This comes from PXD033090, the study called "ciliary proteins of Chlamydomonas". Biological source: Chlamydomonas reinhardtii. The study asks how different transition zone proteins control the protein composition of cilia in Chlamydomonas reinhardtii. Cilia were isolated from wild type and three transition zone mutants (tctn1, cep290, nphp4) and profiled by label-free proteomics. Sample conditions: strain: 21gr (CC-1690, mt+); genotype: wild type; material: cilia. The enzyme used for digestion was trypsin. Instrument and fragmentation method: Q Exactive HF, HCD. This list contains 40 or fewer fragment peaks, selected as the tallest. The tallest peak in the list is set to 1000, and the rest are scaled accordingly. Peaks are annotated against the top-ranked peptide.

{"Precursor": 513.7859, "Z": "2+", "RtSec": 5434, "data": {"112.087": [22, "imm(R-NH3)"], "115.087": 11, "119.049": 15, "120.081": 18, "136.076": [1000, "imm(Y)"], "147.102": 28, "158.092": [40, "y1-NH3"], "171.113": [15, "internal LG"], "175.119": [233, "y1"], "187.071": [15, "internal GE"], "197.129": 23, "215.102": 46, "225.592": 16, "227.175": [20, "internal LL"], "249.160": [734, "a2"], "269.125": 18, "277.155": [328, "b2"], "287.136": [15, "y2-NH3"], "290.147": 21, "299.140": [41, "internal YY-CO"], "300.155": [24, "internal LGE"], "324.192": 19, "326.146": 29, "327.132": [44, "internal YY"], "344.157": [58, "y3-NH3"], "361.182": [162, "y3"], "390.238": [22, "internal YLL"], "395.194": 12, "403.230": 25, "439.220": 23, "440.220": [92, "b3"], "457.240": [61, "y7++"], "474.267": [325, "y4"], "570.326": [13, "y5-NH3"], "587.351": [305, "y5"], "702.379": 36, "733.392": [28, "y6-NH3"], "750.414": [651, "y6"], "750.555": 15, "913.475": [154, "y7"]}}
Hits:
- LYYLLGER 99%
Calculated mass: 1025.5546 Da; Error: +2.6 ppm; Matched intensity: 93%; Cleavages seen: 6 of 7; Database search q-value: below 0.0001; Neutral mass: 1025.557 Da; Residues the ladder does not order: G6-E7